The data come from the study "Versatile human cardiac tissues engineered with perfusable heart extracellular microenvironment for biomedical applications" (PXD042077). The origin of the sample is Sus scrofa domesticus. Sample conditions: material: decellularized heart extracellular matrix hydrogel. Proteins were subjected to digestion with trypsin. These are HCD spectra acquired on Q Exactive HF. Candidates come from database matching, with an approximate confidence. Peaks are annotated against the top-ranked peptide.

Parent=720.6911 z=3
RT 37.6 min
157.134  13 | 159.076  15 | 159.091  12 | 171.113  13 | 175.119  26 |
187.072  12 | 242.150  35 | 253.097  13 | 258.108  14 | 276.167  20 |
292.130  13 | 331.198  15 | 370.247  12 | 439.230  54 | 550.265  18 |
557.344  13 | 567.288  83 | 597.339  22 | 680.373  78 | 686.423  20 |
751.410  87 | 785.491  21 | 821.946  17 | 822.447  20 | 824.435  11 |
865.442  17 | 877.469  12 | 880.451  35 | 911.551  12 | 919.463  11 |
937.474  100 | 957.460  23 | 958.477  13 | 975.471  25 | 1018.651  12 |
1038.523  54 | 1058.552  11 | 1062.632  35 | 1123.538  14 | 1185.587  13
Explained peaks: 937.474 -> y8, 751.410 -> y6, 567.288 -> y4, 680.373 -> y5, 1038.523 -> y9, 439.230 -> y3, 880.451 -> y7, 242.150 -> int. LQ, 175.119 -> y1, 975.471 -> b9, 957.460 -> b9-18, 276.167 -> y2, 550.265 -> y4-17, 159.076 -> int. GT, 258.108 -> int. GEA, 292.130 -> int. QY, 1185.587 -> y10, 159.091 -> immonium W, 370.247 -> b3, 187.072 -> int. GE, 919.463 -> y8-18
Proposed sequence: KLQWM(+15.99)GGGTFTGEALQYTR
Estimated probability: 99%
Mods: oxidation on M5 | Chemical formula: C96H146N26O29S | Theoretical neutral mass: 2159.0470 Da | Share of listed intensity explained: 71% | Precursor neutral mass: 2159.051 Da